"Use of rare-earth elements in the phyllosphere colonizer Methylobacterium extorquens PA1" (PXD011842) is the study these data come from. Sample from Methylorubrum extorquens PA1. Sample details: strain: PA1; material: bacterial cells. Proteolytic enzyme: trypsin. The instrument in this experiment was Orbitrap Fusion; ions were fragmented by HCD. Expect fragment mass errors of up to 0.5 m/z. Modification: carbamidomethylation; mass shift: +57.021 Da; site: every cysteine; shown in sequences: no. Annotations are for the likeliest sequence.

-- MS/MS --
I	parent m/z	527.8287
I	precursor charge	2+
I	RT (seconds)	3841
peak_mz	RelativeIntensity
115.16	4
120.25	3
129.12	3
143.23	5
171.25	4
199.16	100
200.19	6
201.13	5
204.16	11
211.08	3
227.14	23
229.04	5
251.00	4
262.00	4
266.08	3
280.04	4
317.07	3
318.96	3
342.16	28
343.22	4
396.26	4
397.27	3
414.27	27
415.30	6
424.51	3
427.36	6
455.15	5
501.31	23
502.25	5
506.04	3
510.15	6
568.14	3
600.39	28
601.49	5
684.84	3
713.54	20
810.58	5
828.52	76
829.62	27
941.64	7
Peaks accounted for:
  199.16 a(2)
  828.52 y(8)
  600.39 y(6)
  342.16 b(3)
  829.62 y(8) M+1
  414.27 y(4)
  501.31 y(5)
  227.14 b(2)
  713.54 y(7)
  204.16 y(2)
  941.64 y(9)
  415.30 y(4) M+1
  427.36 a(4)
  601.49 y(6) M+1
  810.58 y(8)-H2O
  502.25 y(5) M+1
  396.26 y(4)-H2O
  129.12 y(1)-H2O
Rank 1: IIDIVSPIGK
Assignment confidence: 0.99
Share of listed intensity explained: 82%
Protein's organism: Methylorubrum extorquens
Observed mass: 1053.643 Da
Order not shown by the fragments: P7-I8, G9-K10